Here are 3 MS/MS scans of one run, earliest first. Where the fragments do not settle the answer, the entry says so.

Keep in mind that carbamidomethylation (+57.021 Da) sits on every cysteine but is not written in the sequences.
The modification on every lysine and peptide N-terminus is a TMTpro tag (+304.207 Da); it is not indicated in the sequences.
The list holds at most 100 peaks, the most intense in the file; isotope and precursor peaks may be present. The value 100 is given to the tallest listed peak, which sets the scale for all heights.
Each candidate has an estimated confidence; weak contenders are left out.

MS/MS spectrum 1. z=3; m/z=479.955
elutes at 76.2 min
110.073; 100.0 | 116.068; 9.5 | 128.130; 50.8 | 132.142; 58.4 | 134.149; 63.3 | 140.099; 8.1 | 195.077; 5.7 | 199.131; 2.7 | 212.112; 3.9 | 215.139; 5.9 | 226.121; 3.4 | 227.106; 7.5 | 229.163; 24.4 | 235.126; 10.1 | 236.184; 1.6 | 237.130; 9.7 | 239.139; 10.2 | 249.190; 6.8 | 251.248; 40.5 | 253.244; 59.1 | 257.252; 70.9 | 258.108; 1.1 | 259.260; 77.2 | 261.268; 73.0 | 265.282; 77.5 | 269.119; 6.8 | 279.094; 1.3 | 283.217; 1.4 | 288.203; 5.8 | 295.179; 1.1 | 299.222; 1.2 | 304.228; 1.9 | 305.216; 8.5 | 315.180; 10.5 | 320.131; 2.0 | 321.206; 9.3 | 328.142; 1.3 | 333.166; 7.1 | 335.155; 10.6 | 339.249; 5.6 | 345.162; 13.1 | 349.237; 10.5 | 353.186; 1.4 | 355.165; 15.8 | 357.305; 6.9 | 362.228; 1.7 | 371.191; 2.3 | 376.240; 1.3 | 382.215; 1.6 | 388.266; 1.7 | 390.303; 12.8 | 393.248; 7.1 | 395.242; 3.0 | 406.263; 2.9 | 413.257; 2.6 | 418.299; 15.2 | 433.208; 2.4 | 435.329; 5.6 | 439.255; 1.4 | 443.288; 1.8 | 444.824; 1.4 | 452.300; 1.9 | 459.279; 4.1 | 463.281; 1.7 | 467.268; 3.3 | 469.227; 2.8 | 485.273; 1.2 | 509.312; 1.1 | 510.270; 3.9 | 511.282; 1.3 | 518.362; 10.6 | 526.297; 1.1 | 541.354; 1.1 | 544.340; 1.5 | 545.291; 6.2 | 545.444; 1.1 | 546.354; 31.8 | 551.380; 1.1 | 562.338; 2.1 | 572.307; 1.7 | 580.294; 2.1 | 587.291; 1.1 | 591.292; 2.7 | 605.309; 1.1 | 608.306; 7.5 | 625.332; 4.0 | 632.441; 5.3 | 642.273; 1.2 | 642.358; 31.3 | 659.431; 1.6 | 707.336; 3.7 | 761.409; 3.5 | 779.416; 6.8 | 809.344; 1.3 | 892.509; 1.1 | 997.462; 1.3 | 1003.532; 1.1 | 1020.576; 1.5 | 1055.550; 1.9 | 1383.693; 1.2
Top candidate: LQIHPQELR - 0.40; else something else - 0.60
Peak identities:
* 110.073 = Imm-H
* 128.130 = tag reporter
* 132.142 = tag reporter
* 134.149 = tag reporter
* 288.203 = y2
* 305.216 = intact tag
* 371.191 = int. QEL
* 390.303 = a1
* 418.299 = b1
* 518.362 = a2
* 546.354 = b2
* 625.332 = y5-NH3
* 642.358 = y5
* 659.431 = b3
* 761.409 = y6-H2O
* 779.416 = y6
* 892.509 = y7
* 1003.532 = y8-NH3
* 1020.576 = y8

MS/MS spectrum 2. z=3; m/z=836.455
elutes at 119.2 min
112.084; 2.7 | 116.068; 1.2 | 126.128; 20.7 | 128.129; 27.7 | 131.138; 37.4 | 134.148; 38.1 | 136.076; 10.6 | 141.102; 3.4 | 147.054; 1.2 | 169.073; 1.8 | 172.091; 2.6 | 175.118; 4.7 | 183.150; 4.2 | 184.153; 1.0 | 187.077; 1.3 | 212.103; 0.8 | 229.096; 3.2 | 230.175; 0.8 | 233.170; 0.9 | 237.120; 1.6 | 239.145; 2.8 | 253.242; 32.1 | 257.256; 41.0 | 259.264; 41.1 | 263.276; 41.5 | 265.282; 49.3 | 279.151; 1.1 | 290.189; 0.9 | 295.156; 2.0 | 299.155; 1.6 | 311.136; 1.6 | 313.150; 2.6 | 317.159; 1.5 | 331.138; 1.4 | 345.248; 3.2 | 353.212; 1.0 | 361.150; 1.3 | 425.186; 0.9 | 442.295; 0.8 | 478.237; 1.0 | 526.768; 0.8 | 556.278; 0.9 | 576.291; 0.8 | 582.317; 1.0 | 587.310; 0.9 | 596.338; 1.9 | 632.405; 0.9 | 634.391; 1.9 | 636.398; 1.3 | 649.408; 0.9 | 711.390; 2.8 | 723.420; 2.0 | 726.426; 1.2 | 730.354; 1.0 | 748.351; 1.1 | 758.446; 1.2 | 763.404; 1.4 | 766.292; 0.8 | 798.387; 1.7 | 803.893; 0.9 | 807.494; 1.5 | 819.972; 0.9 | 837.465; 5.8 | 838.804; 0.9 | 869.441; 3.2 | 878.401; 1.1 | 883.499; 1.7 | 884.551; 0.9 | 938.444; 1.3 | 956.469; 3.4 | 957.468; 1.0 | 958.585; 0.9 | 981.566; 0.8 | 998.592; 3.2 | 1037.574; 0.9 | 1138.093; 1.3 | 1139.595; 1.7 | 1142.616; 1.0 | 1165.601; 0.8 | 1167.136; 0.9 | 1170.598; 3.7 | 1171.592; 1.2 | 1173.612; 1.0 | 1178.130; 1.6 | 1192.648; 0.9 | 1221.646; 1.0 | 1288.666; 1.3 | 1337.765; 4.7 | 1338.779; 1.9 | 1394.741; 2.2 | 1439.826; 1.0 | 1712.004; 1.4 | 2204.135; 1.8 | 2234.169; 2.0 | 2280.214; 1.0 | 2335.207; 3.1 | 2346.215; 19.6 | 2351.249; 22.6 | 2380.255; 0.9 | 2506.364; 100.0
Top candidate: YGGESASITPLEDLYKR - 0.85; else something else - 0.15
Bonds covered: 7 of 16 | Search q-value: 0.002
Peak identities:
* 126.128 = tag reporter
* 128.129 = tag reporter
* 131.138 = tag reporter
* 134.148 = tag reporter
* 136.076 = Imm-Y
* 175.118 = y1
* 582.317 = b3
* 711.390 = y9-NH3++
* 798.387 = b5
* 819.972 = y11++
* 869.441 = b6
* 938.444 = b7-H2O
* 956.469 = b7
* 957.468 = b7 M+1
* 981.566 = y5-NH3
* 998.592 = y5
* 1167.136 = b16++
* 1170.598 = b9
* 1171.592 = b9 M+1
* 1337.765 = y8
* 1338.779 = y8 M+1

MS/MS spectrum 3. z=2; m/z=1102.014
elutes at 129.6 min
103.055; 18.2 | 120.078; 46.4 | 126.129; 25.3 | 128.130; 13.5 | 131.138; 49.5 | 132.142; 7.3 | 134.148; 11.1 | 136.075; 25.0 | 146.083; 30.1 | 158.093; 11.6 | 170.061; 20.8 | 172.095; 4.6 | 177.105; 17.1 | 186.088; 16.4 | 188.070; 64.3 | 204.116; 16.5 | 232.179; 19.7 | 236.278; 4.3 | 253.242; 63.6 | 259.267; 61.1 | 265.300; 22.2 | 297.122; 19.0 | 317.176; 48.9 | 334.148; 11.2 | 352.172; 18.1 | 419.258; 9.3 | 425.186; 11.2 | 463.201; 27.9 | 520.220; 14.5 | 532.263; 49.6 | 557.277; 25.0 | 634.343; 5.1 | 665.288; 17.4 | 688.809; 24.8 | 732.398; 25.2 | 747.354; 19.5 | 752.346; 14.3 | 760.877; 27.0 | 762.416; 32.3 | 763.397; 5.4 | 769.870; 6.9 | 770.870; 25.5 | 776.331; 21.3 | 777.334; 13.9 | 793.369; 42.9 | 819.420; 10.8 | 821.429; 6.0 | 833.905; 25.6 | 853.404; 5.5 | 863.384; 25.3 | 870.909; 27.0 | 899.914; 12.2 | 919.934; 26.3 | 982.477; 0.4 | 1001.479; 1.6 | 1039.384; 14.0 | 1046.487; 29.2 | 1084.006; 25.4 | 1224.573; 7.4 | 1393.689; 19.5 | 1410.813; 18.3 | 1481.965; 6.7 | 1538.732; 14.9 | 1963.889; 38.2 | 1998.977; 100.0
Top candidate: NQSQGYNQWQQGQFW - 0.99
Bonds covered: 10 of 14 | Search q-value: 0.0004
Peak identities:
* 120.078 = Imm-F
* 126.129 = tag reporter
* 128.130 = tag reporter
* 131.138 = tag reporter
* 132.142 = tag reporter
* 134.148 = tag reporter
* 136.075 = Imm-Y
* 352.172 = y2
* 419.258 = b1
* 463.201 = y3-NH3
* 520.220 = y4-NH3
* 634.343 = b3
* 762.416 = b4
* 776.331 = y6-NH3
* 777.334 = y6-NH3 M+1
* 793.369 = y6
* 819.420 = b5
* 982.477 = b6
* 1224.573 = b8
* 1538.732 = b10
* 1998.977 = b14

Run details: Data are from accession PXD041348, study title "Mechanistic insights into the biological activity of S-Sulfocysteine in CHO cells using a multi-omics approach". The sample comes from Cricetulus griseus. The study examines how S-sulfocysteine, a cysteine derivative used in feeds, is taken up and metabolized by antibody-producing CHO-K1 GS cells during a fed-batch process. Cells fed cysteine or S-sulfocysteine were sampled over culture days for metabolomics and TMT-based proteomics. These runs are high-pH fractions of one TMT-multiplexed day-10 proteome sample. Sample details: run type: fraction series; strain: CHO-K1 GS; material: cells; extract: tryptic peptides, high pH reversed-phase fraction; fraction: fraction 3. Peptides were generated by digestion with trypsin. What were the spectra measured on? timsTOF Pro.